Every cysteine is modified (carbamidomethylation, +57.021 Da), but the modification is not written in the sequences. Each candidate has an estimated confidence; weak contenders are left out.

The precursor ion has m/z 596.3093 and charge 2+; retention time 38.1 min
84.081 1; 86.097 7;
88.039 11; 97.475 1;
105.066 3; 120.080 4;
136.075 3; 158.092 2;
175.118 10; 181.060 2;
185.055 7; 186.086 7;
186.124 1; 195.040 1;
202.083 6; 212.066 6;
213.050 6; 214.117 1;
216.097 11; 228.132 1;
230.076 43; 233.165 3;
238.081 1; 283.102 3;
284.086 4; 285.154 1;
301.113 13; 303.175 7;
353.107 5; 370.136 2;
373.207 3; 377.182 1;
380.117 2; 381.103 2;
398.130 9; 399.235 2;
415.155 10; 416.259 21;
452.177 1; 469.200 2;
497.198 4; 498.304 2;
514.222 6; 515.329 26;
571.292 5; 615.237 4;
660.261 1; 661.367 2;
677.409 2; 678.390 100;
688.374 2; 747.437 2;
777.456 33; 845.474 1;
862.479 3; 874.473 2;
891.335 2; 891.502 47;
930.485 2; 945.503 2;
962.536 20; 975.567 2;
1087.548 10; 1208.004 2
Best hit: DNANVYVIQR
Match probability: 99%
Calculated monoisotopic mass: 1190.6044 Da | Intensity explained: 83% | Backbone bonds with an ion: 8 of 9 | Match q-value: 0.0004 | Neutral mass: 1190.604 Da | Stretches of unproven order: D1-N2
Explained peaks: 86.097 (imm L/I) | 88.039 (a(1)) | 136.075 (imm Y) | 158.092 (y(1)-17) | 175.118 (y(1)) | 186.086 (internal NA) | 186.124 (internal NV-28) | 202.083 (a(2)) | 212.066 (b(2)-18) | 213.050 (b(2)-17) | 214.117 (internal NV) | 230.076 (b(2)) | 283.102 (b(3)-18) | 284.086 (b(3)-17) | 285.154 (internal ANV) | 301.113 (b(3)) | 303.175 (y(2)) | 377.182 (internal NVY) | 398.130 (b(4)-17) | 399.235 (y(3)-17) | 415.155 (b(4)) | 416.259 (y(3)) | 497.198 (b(5)-17) | 498.304 (y(4)-17) | 514.222 (b(5)) | 515.329 (y(4)) | 660.261 (b(6)-17) | 661.367 (y(5)-17) | 678.390 (y(5)) | 777.456 (y(6)) | 874.473 (y(7)-17) | 891.502 (y(7)) | 945.503 (y(8)-17) | 962.536 (y(8))

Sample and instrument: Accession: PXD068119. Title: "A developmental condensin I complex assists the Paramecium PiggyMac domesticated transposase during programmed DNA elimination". Sample species: Paramecium tetraurelia. The study asks how the Paramecium PiggyMac (Pgm) domesticated transposase and its PgmL partners are targeted during programmed DNA elimination. Proximity labelling proteomes of Pgm and PgmL4a revealed condensin I subunits, and immunoprecipitations of a developmental condensin tested its physical links to the cleavage machinery. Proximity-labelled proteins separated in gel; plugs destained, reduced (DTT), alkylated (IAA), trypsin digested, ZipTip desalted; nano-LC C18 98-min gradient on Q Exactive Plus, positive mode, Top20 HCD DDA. Peptides were produced with trypsin as the protease.